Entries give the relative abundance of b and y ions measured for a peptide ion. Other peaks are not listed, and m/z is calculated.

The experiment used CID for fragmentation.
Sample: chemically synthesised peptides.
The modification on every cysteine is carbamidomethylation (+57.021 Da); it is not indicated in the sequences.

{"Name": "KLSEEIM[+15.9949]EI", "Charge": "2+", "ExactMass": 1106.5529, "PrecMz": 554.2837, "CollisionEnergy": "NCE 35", "m_z": [979.465, 976.466, 866.381, 847.423, 779.349, 700.388, 650.307, 587.304, 521.264, 488.736, 458.261, 424.215, 408.180, 329.218, 294.155, 261.145, 242.186], "rel_int": [6, 726, 87, 956, 61, 663, 79, 218, 197, 1000, 169, 142, 535, 58, 10, 166, 67], "ann": ["y_8", "b_8", "y_7", "b_7", "y_6", "b_6", "y_5", "b_5", "y_4", "b_8++", "b_4", "b_7++", "y_3", "b_3", "b_5++", "y_2", "b_2"]}

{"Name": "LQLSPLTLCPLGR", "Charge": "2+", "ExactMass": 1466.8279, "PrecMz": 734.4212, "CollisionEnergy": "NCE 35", "m_z": [1354.751, 1293.724, 1236.702, 1226.693, 1123.618, 1113.609, 1026.576, 1026.565, 929.524, 866.535, 816.440, 753.451, 715.392, 677.879, 652.403, 613.850, 602.308, 557.308, 539.319, 513.792, 442.277, 442.266, 358.200, 355.234, 345.224, 242.150, 232.140], "rel_int": [1, 12, 36, 330, 3, 334, 1000, 1000, 21, 116, 147, 34, 112, 30, 62, 85, 278, 37, 10, 91, 366, 366, 1, 90, 4, 129, 11], "ann": ["y_12", "b_12", "b_11", "y_11", "b_10", "y_10", "y_9", "b_9", "y_8", "b_8", "y_7", "b_7", "y_6", "y_12++", "b_6", "y_11++", "y_5", "y_10++", "b_5", "y_9++", "y_4", "b_4", "y_6++", "b_3", "y_3", "b_2", "y_2"]}

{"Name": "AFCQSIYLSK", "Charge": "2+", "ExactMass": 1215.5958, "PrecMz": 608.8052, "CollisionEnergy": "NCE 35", "m_z": [1070.498, 998.498, 983.466, 870.381, 838.467, 710.408, 707.318, 623.376, 594.234, 573.287, 510.292, 507.202, 499.752, 419.737, 379.143, 347.229, 312.192, 234.145, 219.113], "rel_int": [63, 519, 75, 42, 335, 400, 70, 93, 61, 161, 233, 94, 1000, 1, 169, 83, 4, 63, 66], "ann": ["b_9", "y_8", "b_8", "b_7", "y_7", "y_6", "b_6", "y_5", "b_5", "y_9++", "y_4", "b_4", "y_8++", "y_7++", "b_3", "y_3", "y_5++", "y_2", "b_2"]}

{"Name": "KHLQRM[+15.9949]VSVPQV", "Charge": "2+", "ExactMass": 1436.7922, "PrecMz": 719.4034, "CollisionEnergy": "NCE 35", "m_z": [1320.720, 1309.704, 1192.662, 1172.646, 1095.609, 1059.562, 996.541, 931.503, 909.509, 810.440, 775.402, 663.405, 660.864, 655.356, 628.366, 596.835, 548.308, 530.284, 529.298, 507.304, 498.774, 466.255, 455.258, 442.266, 379.245, 343.198, 266.161, 246.145], "rel_int": [1, 8, 6, 57, 1000, 37, 33, 25, 81, 9, 4, 24, 188, 274, 10, 68, 102, 10, 12, 14, 9, 3, 6, 37, 10, 593, 11, 13], "ann": ["b_11", "y_11", "b_10", "y_10", "b_9", "y_9", "b_8", "y_8", "b_7", "b_6", "y_7", "b_5", "b_11++", "y_11++", "y_6", "b_10++", "b_9++", "y_9++", "y_5", "b_4", "b_8++", "y_8++", "b_7++", "y_4", "b_3", "y_3", "b_2", "y_2"]}

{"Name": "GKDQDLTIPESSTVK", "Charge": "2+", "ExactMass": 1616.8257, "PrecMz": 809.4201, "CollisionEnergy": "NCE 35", "m_z": [1471.728, 1432.717, 1372.659, 1317.690, 1271.611, 1189.631, 1184.579, 1097.547, 1074.604, 968.505, 961.520, 871.452, 860.472, 780.909, 758.368, 747.388, 736.367, 716.862, 659.348, 657.320, 650.336, 636.309, 595.319, 549.277, 544.236, 521.293, 481.264, 436.230, 434.261, 429.209, 379.688, 374.198, 347.229, 301.151, 246.181], "rel_int": [26, 69, 10, 41, 6, 77, 9, 39, 179, 5, 249, 422, 181, 6, 75, 1000, 4, 1, 6, 114, 18, 3, 3, 2, 90, 55, 7, 1, 9, 13, 1, 1, 6, 17, 4], "ann": ["b_14", "y_13", "b_13", "y_12", "b_12", "y_11", "b_11", "b_10", "y_10", "b_9", "y_9", "b_8", "y_8", "y_14++", "b_7", "y_7", "b_14++", "y_13++", "y_12++", "b_6", "y_6", "b_12++", "y_11++", "b_10++", "b_5", "y_5", "y_9++", "b_8++", "y_4", "b_4", "b_7++", "y_7++", "y_3", "b_3", "y_2"]}

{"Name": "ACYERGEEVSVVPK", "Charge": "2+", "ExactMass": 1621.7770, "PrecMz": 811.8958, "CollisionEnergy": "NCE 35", "m_z": [1476.679, 1391.717, 1379.626, 1280.558, 1228.653, 1181.489, 1099.611, 1094.457, 995.389, 943.509, 886.488, 866.346, 776.377, 757.445, 738.843, 737.304, 696.362, 690.317, 680.282, 640.782, 628.403, 591.248, 550.309, 547.732, 529.334, 524.181, 498.198, 472.258, 443.748, 442.302, 433.677, 395.138, 379.226, 343.234, 244.166, 232.075], "rel_int": [1, 2, 1000, 220, 3, 52, 15, 81, 97, 22, 3, 57, 10, 33, 5, 7, 12, 11, 35, 31, 36, 57, 15, 37, 30, 42, 16, 19, 2, 7, 3, 3, 3, 48, 150, 2], "ann": ["b_13", "y_12", "b_12", "b_11", "y_11", "b_10", "y_10", "b_9", "b_8", "y_9", "y_8", "b_7", "y_13++", "y_7", "b_13++", "b_6", "y_12++", "b_12++", "b_5", "b_11++", "y_6", "b_10++", "y_10++", "b_9++", "y_5", "b_4", "b_8++", "y_9++", "y_8++", "y_4", "b_7++", "b_3", "y_7++", "y_3", "y_2", "b_2"]}

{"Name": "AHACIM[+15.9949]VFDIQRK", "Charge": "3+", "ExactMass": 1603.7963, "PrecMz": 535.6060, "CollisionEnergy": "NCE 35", "m_z": [1174.538, 1165.640, 1061.454, 1052.556, 946.427, 905.520, 806.452, 799.359, 767.387, 729.853, 700.291, 698.857, 663.339, 659.383, 651.802, 587.773, 583.324, 553.255, 544.357, 531.231, 526.781, 473.717, 453.264, 440.171, 431.272, 403.730, 400.183, 350.649, 330.195, 303.214, 280.140, 277.131, 272.682, 216.140, 209.103], "rel_int": [1, 1, 25, 1, 5, 23, 75, 65, 7, 27, 224, 1000, 153, 116, 5, 13, 31, 31, 63, 7, 146, 15, 19, 20, 58, 54, 21, 44, 19, 25, 37, 7, 71, 2, 172], "ann": ["b_10", "y_9", "b_9", "y_8", "b_8", "y_7", "y_6", "b_7", "y_12++", "b_12++", "b_6", "y_11++", "y_10++", "y_5", "b_11++", "b_10++", "y_9++", "b_5", "y_4", "b_9++", "y_8++", "b_8++", "y_7++", "b_4", "y_3", "y_6++", "b_7++", "b_6++", "y_5++", "y_2", "b_3", "b_5++", "y_4++", "y_3++", "b_2"]}

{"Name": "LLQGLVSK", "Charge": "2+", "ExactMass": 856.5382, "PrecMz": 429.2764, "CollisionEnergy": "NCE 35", "m_z": [744.461, 711.440, 631.377, 624.408, 525.340, 503.319, 446.297, 412.255, 372.734, 355.234, 333.213, 316.192, 234.145, 227.175, 147.113], "rel_int": [55, 14, 1000, 24, 18, 299, 13, 14, 51, 94, 31, 85, 41, 292, 10], "ann": ["y_7", "b_7", "y_6", "b_6", "b_5", "y_5", "y_4", "b_4", "y_7++", "b_3", "y_3", "y_6++", "y_2", "b_2", "y_1"]}

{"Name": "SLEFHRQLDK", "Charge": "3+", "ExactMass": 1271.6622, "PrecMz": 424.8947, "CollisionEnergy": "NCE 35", "m_z": [943.511, 796.442, 659.383, 614.293, 593.322, 563.786, 536.780, 506.272, 503.282, 477.234, 472.259, 449.730, 398.725, 385.701, 375.224, 330.195, 330.166, 262.140, 252.145, 201.123, 147.113], "rel_int": [1, 2, 4, 11, 87, 252, 1000, 115, 13, 5, 234, 14, 72, 24, 7, 85, 85, 13, 2, 180, 31], "ann": ["y_7", "y_6", "y_5", "b_5", "y_9++", "b_9++", "y_8++", "b_8++", "y_4", "b_4", "y_7++", "b_7++", "y_6++", "b_6++", "y_3", "y_5++", "b_3", "y_2", "y_4++", "b_2", "y_1"]}